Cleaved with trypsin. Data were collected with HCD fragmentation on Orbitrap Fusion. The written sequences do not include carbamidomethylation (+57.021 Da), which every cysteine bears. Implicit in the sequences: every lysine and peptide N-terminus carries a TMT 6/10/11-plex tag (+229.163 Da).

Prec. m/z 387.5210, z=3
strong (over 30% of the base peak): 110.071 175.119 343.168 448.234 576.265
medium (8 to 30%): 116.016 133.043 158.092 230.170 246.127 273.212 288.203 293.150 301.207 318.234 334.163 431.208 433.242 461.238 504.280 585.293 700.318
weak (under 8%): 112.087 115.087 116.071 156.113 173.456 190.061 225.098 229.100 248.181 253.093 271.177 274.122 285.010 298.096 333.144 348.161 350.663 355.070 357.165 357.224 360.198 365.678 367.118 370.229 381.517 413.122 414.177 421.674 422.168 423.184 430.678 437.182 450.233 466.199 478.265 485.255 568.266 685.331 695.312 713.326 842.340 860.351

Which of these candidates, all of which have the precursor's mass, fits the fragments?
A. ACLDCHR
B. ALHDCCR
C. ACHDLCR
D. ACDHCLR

ACDHCLR, choice D. Matched b and y ions: 7 for A, 4 for B, 10 for C and 15 for D.

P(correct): 0.99
Fragment assignments:
110.071,immonium H
112.087,immonium R-NH3
133.043,immonium C(cam)
158.092,y1-NH3
175.119,y1
225.098,internal DH-CO
230.170,intact tag
246.127,internal CL-CO
253.093,internal DH
271.177,y2-NH3
273.212,a1
274.122,internal CL
288.203,y2
293.150,y4 2+
298.096,internal HC
301.207,b1
348.161,b4-H2O 2+
350.663,y5 2+
357.165,b4 2+
381.517,precursor-H2O 3+
413.122,internal CDH
421.674,y6-H2O 2+
422.168,y6-NH3 2+
430.678,y6 2+
431.208,y3-NH3
433.242,a2
437.182,b5 2+
448.234,y3
461.238,b2
568.266,y4-NH3
576.265,b3
585.293,y4
685.331,a4
695.312,b4-H2O
700.318,y5
713.326,b4
842.340,y6-H2O
860.351,y6